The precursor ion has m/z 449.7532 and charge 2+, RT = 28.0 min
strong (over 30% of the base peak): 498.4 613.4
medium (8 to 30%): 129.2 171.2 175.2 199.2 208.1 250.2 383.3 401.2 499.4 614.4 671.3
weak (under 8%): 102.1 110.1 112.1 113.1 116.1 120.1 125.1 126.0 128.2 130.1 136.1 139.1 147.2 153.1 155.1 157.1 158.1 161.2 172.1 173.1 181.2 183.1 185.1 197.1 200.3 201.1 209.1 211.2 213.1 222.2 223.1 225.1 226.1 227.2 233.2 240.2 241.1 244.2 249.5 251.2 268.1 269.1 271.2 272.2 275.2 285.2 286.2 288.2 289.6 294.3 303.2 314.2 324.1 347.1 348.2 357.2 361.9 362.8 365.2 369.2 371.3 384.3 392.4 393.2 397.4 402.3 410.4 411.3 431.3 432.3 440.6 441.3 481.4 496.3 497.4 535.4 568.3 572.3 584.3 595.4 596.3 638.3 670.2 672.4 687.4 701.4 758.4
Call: [Acetyl]-DKDPILR (low); alternatively DK[Acetyl]DPILR (low)
These differ only in where the modification sits.
Observed mass: 897.492 Da
Interpreted peaks, assuming the first: y1 (175.2) | b2-18 (268.1) | y2-17 (271.2) | b2 (286.2) | y2 (288.2) | y3-18 or b3-18 (383.3) | b3 or y3 (401.2) | y4 (498.4) | y4 isotope (499.4) | y5-17 (596.3) | y5 (613.4) | y5 isotope (614.4)

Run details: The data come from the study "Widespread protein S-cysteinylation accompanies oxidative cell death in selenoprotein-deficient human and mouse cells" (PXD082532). The study covers Homo sapiens and Mus musculus. For digestion, trypsin was used. Acquired on Orbitrap Fusion Lumos with HCD. Expect fragment mass errors of up to 0.5 m/z.